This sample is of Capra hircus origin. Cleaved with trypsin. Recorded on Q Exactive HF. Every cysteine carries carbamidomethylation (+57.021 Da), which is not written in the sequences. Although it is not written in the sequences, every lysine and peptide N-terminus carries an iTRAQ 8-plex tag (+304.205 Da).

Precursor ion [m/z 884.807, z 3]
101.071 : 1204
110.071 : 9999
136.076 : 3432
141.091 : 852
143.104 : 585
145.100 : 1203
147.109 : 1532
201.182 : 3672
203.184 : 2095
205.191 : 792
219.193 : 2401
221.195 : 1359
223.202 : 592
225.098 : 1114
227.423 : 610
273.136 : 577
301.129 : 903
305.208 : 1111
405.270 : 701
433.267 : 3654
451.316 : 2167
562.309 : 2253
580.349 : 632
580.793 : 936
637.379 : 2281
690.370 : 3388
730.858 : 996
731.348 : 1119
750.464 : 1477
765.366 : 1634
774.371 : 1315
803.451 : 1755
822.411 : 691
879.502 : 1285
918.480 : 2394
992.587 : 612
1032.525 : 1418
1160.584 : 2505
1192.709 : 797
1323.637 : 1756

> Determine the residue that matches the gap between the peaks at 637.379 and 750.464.
The two peaks differ by 113.085; this matches leucine or isoleucine (L/I), residue mass 113.084.

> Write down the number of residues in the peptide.
It contains 17 residues.

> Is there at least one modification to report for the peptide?
None to report.

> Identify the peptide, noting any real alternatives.
QEQIDNQYHSLLELGEK
Chance of being right: 99%

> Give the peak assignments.
Imm-Q: 101.071
Imm-H: 110.071
Imm-Y: 136.076
internal HS: 225.098
internal YH-CO: 273.136
internal YH: 301.129
a1: 405.270
b1: 433.267
y1: 451.316
b2: 562.309
y3: 637.379
b3: 690.370
b9++: 730.858
y4: 750.464
b10-H2O++: 765.366
b10++: 774.371
b4: 803.451
b11-NH3++: 822.411
y5: 879.502
b5: 918.480
y6: 992.587
b6: 1032.525
b7: 1160.584
y8: 1192.709
b8: 1323.637